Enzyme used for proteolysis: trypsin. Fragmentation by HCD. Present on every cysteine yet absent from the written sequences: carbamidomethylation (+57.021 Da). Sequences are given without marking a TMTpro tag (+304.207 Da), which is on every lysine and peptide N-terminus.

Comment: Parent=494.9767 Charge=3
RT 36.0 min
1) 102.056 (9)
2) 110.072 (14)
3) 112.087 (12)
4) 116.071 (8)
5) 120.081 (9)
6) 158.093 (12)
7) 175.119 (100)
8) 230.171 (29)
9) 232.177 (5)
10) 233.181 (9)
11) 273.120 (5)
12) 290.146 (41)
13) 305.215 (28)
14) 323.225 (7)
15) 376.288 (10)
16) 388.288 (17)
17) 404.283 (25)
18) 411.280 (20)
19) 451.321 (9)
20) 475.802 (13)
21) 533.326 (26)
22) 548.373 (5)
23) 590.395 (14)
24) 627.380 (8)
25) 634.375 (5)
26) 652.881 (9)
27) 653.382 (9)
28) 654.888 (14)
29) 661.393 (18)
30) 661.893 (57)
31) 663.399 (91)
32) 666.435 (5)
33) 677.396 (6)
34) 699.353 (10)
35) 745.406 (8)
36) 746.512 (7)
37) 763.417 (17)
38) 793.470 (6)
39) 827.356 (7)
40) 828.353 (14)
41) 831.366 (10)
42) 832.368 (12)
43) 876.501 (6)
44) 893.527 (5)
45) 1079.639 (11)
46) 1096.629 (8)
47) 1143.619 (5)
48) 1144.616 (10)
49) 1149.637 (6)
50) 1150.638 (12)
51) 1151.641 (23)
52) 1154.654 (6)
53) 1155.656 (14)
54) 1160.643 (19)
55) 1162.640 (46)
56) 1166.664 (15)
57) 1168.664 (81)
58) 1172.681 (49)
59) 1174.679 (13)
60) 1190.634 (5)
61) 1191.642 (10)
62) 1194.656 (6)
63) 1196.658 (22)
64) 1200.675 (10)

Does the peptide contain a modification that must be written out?
None to report.

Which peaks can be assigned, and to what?
y_1 +R = 175.119; y_4^2 +TLK = 411.280; y_5^2 +E = 475.802; y_6 +E = 1079.639; b_1 +V = 404.283; b_2 +E = 533.326; b_4 +ET = 763.417; b_5 +L = 876.501; y_1-17 = 158.093; y_2-17 = 590.395; b_4-18 = 745.406; a_1 = 376.288; a_3 = 634.375; imm E = 102.056; imm R-17 = 112.087; whole tag = 305.215

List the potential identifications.
VEETLKR (99%)

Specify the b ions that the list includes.
b1, b2, b4 and b5.

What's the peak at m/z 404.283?
Identity of m/z 404.283: b_1 - the first residue (V), charge 1+.